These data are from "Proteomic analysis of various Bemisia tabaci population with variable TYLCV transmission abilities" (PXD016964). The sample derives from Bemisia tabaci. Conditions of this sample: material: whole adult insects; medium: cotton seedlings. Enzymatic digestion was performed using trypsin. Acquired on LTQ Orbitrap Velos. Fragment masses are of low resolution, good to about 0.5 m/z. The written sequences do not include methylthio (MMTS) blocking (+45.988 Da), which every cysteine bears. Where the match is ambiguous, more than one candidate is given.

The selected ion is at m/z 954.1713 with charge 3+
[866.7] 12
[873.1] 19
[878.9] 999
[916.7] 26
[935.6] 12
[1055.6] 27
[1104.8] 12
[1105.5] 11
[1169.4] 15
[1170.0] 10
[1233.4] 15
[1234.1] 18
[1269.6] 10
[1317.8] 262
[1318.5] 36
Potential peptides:
#1 ILPAQEVEALIAEYEKQEAFLEAQK (prob. 0.90)
Modified residues: none | Elemental formula: C130H206N30O42 | Error: +0.5 ppm | Intensity explained: 89% | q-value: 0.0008 | Residues whose order the peaks leave open: P3-V7, E8-K25
Annotation: {"y23³⁺": 878.9, "y24³⁺": 916.7, "y18²⁺": 1055.6, "y23²⁺": 1317.8}